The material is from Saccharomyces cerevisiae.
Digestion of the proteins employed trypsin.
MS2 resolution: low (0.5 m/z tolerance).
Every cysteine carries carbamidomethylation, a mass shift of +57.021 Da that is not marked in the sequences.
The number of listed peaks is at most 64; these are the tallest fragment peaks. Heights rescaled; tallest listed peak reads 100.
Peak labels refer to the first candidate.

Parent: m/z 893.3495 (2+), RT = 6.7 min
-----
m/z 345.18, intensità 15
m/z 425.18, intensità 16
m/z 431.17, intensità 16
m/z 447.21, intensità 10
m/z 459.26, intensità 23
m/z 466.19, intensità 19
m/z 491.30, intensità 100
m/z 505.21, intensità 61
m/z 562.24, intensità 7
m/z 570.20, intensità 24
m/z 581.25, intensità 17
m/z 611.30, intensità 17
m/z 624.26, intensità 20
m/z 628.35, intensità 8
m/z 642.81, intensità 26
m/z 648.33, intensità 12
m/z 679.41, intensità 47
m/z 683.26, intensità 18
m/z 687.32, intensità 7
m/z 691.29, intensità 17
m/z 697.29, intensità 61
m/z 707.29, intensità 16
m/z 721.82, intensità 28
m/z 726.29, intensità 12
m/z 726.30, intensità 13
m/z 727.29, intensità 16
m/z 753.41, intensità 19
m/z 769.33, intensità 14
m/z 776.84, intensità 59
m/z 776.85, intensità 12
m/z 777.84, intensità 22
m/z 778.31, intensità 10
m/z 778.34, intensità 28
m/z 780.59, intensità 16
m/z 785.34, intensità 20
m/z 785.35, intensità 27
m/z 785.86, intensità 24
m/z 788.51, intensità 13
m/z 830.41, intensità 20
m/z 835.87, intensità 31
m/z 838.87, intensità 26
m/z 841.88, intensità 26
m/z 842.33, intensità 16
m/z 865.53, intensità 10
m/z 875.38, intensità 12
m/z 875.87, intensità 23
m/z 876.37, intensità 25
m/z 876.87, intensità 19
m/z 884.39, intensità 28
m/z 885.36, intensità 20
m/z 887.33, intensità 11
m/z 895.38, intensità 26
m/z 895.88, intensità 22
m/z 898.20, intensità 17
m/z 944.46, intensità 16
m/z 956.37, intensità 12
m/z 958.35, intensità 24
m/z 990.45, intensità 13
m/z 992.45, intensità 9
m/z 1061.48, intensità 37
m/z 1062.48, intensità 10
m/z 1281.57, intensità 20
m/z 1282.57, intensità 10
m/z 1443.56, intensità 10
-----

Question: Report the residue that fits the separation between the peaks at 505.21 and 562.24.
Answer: Observed difference: 57.03. Matching residue: glycine (G). Residue mass: 57.02.

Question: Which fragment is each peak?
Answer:
y5 491.30
b4 505.21
a6 697.29
y10 1061.48
y15^2 835.87
b7-18 778.34
parent-18^2 884.39
y14^2 785.35
y8 830.41
y12 1281.57
y6-17 611.30
b6-18 707.29
b3 345.18
y9 990.45
y7-17 726.30
b8 956.37
y12+i 1282.57
y10+i 1062.48
y6 628.35
b5 562.24

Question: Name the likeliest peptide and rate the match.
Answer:
1. DTQCGYACSDHGSATR (0.99)

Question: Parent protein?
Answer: Probable aminopeptidase YDR415C (YDR415C, Q04033), residues 304 to 319.

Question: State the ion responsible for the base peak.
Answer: It is y5 at m/z 491.30: the last 5 residues (GSATR), charge 1+.

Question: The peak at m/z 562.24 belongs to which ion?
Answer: m/z 562.24 is b5: the first 5 residues (DTQCG), charge 1+.

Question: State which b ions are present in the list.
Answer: b3, b4, b5 and b8.